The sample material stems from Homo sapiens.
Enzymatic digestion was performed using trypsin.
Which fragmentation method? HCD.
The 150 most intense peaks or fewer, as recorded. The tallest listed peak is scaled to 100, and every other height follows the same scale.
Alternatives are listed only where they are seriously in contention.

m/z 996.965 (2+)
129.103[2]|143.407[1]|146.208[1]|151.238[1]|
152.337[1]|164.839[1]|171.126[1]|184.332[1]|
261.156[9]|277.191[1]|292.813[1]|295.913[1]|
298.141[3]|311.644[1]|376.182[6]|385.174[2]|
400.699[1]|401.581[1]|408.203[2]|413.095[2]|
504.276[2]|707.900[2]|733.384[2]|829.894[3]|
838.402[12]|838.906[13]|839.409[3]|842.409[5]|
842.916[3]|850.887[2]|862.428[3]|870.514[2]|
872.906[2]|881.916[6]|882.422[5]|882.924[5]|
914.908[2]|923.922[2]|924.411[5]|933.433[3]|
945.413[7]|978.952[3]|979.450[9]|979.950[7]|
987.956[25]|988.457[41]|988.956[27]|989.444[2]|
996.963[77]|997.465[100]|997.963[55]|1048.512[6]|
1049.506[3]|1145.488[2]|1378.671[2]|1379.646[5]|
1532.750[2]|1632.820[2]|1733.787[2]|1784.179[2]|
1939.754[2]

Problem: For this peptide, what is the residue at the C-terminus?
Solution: K, that is, lysine.

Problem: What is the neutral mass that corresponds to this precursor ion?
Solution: 1991.915 Da, from (m/z − 1.00728) × 2.

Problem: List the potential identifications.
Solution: ETSPAESKDWEQTKDNK
Posterior probability: 99%

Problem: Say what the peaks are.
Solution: 997.465 is parent++ iso1 | 996.963 is parent++ | 997.963 is parent++ iso2 | 988.457 is parent-NH3++ | 988.956 is parent-NH3++ iso1 | 987.956 is parent-H2O++ | 838.906 is y14++ iso1 | 838.402 is y14++ | 261.156 is y2 | 945.413 is b9 | 881.916 is y15++ | 376.182 is y3 | 1048.512 is y8 | 882.422 is y15++ iso1 | 882.924 is y15++ iso2 | 839.409 is y14++ iso2 | 829.894 is y14-NH3++ | 298.141 is internal PAE | 1049.506 is y8 iso1 | 862.428 is y7 | 872.906 is y15-H2O++ | 1378.671 is y11 | 504.276 is y4 | 923.922 is b16++ | 385.174 is internal SPAE | 129.103 is y1-H2O | 733.384 is y6 | 914.908 is b16-H2O++

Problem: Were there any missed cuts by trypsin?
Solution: Total missed: 2 (after K8 and K14).